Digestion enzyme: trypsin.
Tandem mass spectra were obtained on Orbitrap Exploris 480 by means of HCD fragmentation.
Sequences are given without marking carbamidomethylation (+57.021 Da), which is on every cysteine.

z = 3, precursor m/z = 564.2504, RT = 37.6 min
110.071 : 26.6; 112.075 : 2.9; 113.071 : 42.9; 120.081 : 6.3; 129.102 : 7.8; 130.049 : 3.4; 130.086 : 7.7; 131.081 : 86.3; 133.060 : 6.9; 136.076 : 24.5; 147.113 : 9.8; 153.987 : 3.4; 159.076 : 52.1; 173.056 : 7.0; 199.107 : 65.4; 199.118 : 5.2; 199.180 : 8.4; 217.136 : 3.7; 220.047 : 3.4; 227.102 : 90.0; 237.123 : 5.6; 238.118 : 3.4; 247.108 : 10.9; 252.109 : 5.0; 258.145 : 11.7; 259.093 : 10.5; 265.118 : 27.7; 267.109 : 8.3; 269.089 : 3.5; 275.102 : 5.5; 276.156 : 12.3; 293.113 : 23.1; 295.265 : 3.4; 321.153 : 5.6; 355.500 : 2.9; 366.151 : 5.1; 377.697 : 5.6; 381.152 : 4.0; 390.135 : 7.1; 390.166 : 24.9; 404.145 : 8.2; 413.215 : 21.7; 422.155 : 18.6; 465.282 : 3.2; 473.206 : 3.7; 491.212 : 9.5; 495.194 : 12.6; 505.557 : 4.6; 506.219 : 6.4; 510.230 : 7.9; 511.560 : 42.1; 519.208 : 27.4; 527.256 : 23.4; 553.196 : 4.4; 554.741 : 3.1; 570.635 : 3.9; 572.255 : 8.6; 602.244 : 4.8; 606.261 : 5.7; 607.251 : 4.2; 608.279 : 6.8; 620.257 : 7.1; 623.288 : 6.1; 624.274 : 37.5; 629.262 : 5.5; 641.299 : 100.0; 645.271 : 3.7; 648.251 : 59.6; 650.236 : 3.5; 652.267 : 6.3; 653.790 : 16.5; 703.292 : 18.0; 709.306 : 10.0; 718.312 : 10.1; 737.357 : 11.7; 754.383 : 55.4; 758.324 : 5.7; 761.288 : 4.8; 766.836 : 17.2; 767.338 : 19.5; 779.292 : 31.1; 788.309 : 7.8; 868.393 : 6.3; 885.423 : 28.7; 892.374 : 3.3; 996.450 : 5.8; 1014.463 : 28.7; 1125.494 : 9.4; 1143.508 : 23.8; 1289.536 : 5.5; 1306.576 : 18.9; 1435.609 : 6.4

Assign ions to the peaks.
- 147.11: y1 +K
- 276.16: y2 +E
- 413.22: y3 +H
- 527.26: y4 +N
- 641.30: y5 +N
- 321.15: y5++
- 754.38: y6 +I
- 377.70: y6++
- 885.42: y7 +M
- 1014.46: y8 +E
- 1143.51: y9 +E
- 572.26: y9++
- 1306.58: y10 +Y
- 653.79: y10++
- 1435.61: y11 +E
- 718.31: y11++
- 766.84: y12++ +P
- 511.56: y12+++
- 159.08: b2 +GT
- 129.10: y1-H2O
- 130.09: y1-NH3
- 258.15: y2-H2O
- 510.23: y4-NH3
- 623.29: y5-H2O
- 624.27: y5-NH3
- 737.36: y6-NH3
- 868.39: y7-NH3
- 996.45: y8-H2O
- 1125.49: y9-H2O
- 1289.54: y10-NH3
- 645.27: y10-NH3++
- 709.31: y11-H2O++
- 758.32: y12-NH3++
- 238.12: b3-H2O
- 788.31: b7-H2O
- 131.08: a2
- 199.11: int TP
- 227.10: int PE
- 252.11: int NH
- 259.09: int EE
- 265.12: int EY-CO
- 267.11: int HE
- 275.10: int EY-H2O
- 293.11: int EY
- 366.15: int NNH
- 381.15: int NHE
- 390.14: int EEM
- 390.17: int PEY
- 404.15: int EYE-H2O
- 422.16: int EYE
- 491.21: int TPEY
- 495.19: int NNHE
- 519.21: int PEYE
- 553.20: int YEEM
- 648.25: int PEYEE
- 779.29: int PEYEEM
- 110.07: imm(H)
- 136.08: imm(Y)
- 767.34: y12++ isotope

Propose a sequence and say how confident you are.
GTPEYEEMINNHEK, probability 99%